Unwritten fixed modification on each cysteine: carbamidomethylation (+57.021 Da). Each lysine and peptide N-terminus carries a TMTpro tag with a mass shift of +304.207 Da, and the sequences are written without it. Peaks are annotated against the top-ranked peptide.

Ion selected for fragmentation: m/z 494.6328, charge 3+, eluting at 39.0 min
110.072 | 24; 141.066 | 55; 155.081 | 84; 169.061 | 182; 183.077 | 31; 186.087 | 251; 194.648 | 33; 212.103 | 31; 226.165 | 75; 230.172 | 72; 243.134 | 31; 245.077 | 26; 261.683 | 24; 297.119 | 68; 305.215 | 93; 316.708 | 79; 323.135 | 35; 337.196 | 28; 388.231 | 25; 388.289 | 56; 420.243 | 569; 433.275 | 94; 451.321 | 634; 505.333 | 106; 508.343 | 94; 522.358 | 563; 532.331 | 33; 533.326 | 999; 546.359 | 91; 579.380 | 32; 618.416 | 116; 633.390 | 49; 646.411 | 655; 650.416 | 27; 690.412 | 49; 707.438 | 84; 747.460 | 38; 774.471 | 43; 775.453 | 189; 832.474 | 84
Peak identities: 186.087 is internal GQ, 226.165 is y1 2+, 243.134 is internal LE, 261.683 is y2 2+, 305.215 is whole tag, 420.243 is b1, 451.321 is y1, 505.333 is a2, 522.358 is y2, 533.326 is b2, 618.416 is a3, 633.390 is y3-NH3, 646.411 is b3, 650.416 is y3, 690.412 is y4-NH3, 707.438 is y4, 747.460 is a4, 775.453 is b4, 832.474 is b5
Ranked matches:
1. DLLEGQAK: 0.99
Modified residues: only the fixed ones
Elemental formula: C53[13C]14H114N12[15N]4O20
Theoretical neutral mass: 1480.8746 Da
Intensity explained: 79%
Bond coverage: 7 of 7
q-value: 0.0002
Taxon: Homo sapiens

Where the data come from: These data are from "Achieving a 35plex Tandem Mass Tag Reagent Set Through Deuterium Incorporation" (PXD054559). Species sampled: Homo sapiens. The sample: material: cells. Proteolysis was carried out with trypsin. Dissociation method: HCD.